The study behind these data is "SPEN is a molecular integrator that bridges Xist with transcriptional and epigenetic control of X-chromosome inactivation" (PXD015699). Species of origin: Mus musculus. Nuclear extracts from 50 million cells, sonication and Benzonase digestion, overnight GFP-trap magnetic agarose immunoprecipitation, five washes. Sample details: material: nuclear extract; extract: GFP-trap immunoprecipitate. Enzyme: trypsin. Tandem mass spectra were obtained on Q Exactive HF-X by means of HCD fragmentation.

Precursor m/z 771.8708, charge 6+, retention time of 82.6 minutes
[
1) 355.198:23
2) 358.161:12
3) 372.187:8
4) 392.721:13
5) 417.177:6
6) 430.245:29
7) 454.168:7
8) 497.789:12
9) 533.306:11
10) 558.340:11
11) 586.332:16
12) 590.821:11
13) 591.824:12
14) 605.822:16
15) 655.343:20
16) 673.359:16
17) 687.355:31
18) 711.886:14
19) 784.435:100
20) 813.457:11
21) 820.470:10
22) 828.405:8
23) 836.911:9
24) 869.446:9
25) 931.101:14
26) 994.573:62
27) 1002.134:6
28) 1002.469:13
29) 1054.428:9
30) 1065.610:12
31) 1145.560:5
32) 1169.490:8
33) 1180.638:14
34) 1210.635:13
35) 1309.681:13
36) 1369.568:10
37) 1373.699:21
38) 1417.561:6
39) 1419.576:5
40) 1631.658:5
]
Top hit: DKQVLVHWGFYPDSYDTWVHSNDVDAEIEDAPIPEKPWK
Match confidence: probable
Formula: C214H301N51O65
Calculated monoisotopic mass: 4625.1816 Da
Mass error: -0.1 ppm
Matched intensity: 78%
Backbone bonds with an ion: 16 of 38
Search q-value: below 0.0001
Measured neutral mass: 4625.181 Da
Stretches of unproven order: D1-Q3, V4-H7, W8-G9, P12-S14, Y15-V19, H20-V24, D25-E27, P32-I33, P34-E35, P37-K39
Ion assignments: y6 (784.435) | y8 (994.573) | b11(2+) (687.355) | y3 (430.245) | b9(3+) (355.198) | b11 (1373.699) | y11(2+) (655.343) | b10(2+) (605.822) | y12(2+) (711.886) | y10 (1180.638) | y11 (1309.681) | y6(2+) (392.721) | b10 (1210.635) | y9 (1065.610) | internal-IED (358.161) | y8(2+) (497.789) | y9(2+) (533.306) | y10(2+) (590.821) | y4 (558.340) | b7 (820.470) | b14(2+) (836.911) | y15(2+) (869.446) | b14-NH3(2+) (828.405) | b3 (372.187) | internal-HSND (454.168) | y20(2+) (1145.560)